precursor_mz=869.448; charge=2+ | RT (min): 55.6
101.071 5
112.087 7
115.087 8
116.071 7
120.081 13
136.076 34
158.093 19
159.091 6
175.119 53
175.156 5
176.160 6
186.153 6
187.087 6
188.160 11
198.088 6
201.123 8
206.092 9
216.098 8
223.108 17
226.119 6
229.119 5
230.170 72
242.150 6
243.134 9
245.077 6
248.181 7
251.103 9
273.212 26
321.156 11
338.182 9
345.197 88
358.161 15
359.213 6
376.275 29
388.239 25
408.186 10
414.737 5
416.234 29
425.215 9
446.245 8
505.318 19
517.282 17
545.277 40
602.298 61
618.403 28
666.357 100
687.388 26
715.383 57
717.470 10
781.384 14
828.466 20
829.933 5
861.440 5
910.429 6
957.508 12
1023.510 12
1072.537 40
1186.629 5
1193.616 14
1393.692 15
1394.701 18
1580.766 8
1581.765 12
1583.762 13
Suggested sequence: [+229.1629]-DAEGILEDLQSYR
Confidence in the match: high, 99%
Modifications: a TMT 6/10/11-plex tag on the N-terminus | Formula: C72[13C]4H121N18[15N]O27 | Monoisotopic mass: 1736.8784 Da | Explained intensity: 77% | Backbone bonds with an ion: 11 of 12 | Order not shown by the fragments: L9-Q10
Labelled peaks: 101.071: imm Q, 112.087: imm R-NH3, 136.076: imm Y, 158.093: y_1-NH3, 175.119: y_1, 198.088: QS-H2O internal, 201.123: DL-CO internal, 216.098: QS internal, 223.108: SY-CO internal, 229.119: DL internal, 230.170: whole tag, 242.150: LQ internal, 243.134: LE internal, 245.077: ED internal, 251.103: SY internal, 321.156: y_2-NH3, 338.182: y_2, 345.197: b_1, 358.161: LED internal, 388.239: a_2, 408.186: y_3-NH3, 416.234: b_2, 425.215: y_3, 517.282: a_3, 545.277: b_3, 602.298: b_4, 666.357: y_5, 687.388: a_5, 715.383: b_5, 781.384: y_6, 828.466: b_6, 910.429: y_7, 957.508: b_7, 1023.510: y_8, 1072.537: b_8, 1193.616: y_10, 1393.692: y_12, 1394.701: y_12 iso1

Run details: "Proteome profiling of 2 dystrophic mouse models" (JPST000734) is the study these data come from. The sample comes from Mus musculus. Conditions of this sample: strain: C57BL/6 background; material: tibialis anterior muscle; health: mixed: healthy and Duchenne muscular dystrophy models; multiplexed genotypes: wild type, mdx, mdx52 (3 mice each); fraction: IEF fraction 08. The enzyme used for digestion was trypsin. Mass spectrometer Q Exactive, fragmentation HCD.